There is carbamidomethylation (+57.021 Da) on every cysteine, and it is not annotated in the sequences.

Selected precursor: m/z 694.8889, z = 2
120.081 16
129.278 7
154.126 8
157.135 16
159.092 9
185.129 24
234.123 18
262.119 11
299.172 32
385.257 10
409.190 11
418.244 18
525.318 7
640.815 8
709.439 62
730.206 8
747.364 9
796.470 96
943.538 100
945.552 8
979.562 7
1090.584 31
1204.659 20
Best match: IANFFSPLNPIR - very high, 99%
Modified residues: none; Precursor mass error: +1.5 ppm; Bonds covered: 6 of 11; Protein's organism: Homo sapiens; Measured neutral mass: 1387.763 Da; Termini: one end was not made by the enzyme
Fragment ions:
120.081 16 immonium F
129.278 7 unassigned
154.126 8 unassigned
157.135 16 a(2)
159.092 9 unassigned
185.129 24 b(2)
234.123 18 int NF-CO
262.119 11 int NF
299.172 32 b(3)
385.257 10 y(3)
409.190 11 int NFF
418.244 18 unassigned
525.318 7 unassigned
640.815 8 unassigned
709.439 62 y(6)
730.206 8 unassigned
747.364 9 unassigned
796.470 96 y(7)
943.538 100 y(8)
945.552 8 unassigned
979.562 7 unassigned
1090.584 31 unassigned
1204.659 20 y(10)

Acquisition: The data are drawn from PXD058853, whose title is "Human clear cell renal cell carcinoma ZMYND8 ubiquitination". The sample material stems from Homo sapiens. 293T cells expressing HA- or Flag-tagged ZMYND8, ubiquitin and SPOP; anti-HA/anti-Flag agarose pull-down, SDS elution, trypsin digestion; EASY-nLC 1200 reversed-phase nanoLC, Orbitrap Exploris 480, HCD MS/MS, data-dependent acquisition. Proteins were cut into peptides with trypsin. Fragment peaks have been charge-reduced to 1+ wherever their charge could be determined.